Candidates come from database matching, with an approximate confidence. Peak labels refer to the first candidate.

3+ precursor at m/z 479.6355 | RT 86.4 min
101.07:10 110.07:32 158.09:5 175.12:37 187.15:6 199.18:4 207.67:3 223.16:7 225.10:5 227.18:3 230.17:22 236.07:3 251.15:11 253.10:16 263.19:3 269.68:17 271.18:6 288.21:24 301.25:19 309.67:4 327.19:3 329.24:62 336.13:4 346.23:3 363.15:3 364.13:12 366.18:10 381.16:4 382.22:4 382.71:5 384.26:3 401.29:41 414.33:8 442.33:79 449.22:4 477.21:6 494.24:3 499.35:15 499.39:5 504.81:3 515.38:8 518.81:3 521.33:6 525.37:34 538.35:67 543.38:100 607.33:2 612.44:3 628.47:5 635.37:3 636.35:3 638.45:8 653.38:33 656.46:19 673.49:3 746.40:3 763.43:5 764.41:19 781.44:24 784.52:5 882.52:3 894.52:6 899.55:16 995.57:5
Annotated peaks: 175.12 is y1 +R | 288.21 is y2 +L | 401.29 is y3 +L | 538.35 is y4 +H | 269.68 is y4(2+) | 653.38 is y5 +D | 327.19 is y5(2+) | 781.44 is y6 +Q | 894.52 is y7 +L | 995.57 is y8 +T | 329.24 is b1 +(tmt)-V | 442.33 is b2 +I | 543.38 is b3 +T | 656.46 is b4 +L | 784.52 is b5 +Q | 899.55 is b6 +D | 518.81 is b7(2+) +H | 158.09 is y1-NH3 | 271.18 is y2-NH3 | 384.26 is y3-NH3 | 521.33 is y4-NH3 | 635.37 is y5-H2O | 636.35 is y5-NH3 | 763.43 is y6-H2O | 764.41 is y6-NH3 | 382.22 is y6-H2O(2+) | 382.71 is y6-NH3(2+) | 525.37 is b3-H2O | 638.45 is b4-H2O | 882.52 is b6-NH3 | 301.25 is a1 | 414.33 is a2 | 515.38 is a3 | 628.47 is a4 | 199.18 is internal LL-CO | 223.16 is internal HL-CO | 225.10 is internal DH-CO | 227.18 is internal LL | 251.15 is internal HL | 253.10 is internal DH | 366.18 is internal DHL | 381.16 is internal QDH | 494.24 is internal LQDH | 101.07 is imm. Q | 110.07 is imm. H | 230.17 is whole tag
ID: (tmt)-VITLQDHLLR [99%]
Monoisotopic mass: 1435.8714 Da
Precursor mass error: +9.2 ppm
Bond coverage: 9 of 9
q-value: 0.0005
From protein: DNA helicase RecQ (Dhaf_2928, B8FYM8)
Protein positions: 659-668
Residues whose order the peaks leave open: none

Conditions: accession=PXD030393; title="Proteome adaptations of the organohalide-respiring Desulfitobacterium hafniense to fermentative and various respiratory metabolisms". The sample was obtained from Desulfitobacterium hafniense DCB-2. The sample: strain: DCB-2; material: cells; extract: OFF-Gel peptide fraction; fraction: 09. The proteins underwent trypsin digestion. Fragmentation by HCD; spectra measured on Orbitrap Fusion Lumos.